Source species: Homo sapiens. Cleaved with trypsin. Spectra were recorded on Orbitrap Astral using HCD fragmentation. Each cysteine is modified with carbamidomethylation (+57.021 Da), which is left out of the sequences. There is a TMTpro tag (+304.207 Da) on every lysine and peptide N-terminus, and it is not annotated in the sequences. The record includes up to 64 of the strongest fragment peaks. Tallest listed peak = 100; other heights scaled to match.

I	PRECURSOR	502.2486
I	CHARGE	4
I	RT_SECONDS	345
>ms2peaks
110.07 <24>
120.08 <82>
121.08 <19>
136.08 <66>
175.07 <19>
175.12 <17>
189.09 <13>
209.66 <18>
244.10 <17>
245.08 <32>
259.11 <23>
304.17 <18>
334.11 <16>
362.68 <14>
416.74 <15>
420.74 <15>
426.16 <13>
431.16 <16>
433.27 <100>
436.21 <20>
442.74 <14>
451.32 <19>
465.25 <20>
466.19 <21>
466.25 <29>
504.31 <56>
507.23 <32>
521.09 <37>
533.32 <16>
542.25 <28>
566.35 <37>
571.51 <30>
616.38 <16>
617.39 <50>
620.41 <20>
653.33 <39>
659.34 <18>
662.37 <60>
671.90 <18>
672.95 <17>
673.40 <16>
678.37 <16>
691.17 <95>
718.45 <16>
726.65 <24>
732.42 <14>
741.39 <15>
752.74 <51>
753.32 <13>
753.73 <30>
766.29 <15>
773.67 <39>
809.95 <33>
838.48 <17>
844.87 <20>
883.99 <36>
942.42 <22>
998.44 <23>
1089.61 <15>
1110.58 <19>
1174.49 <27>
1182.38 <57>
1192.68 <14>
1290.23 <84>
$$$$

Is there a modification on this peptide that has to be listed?
None to report.

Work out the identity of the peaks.
175.12 [y1]; 466.25 [y3]; 1174.49 [y9]; 433.27 [b1]; 504.31 [b2]; 617.39 [b3]; 1110.58 [b7]; 766.29 [y6-NH3]; 136.08 [immonium Y]

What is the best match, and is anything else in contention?
QALNTDYLDSDYQR
Chance of being right: 0.98

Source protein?
Endonuclease domain-containing 1 protein (ENDOD1, O94919), residues 128 to 141.

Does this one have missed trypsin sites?
No missed sites.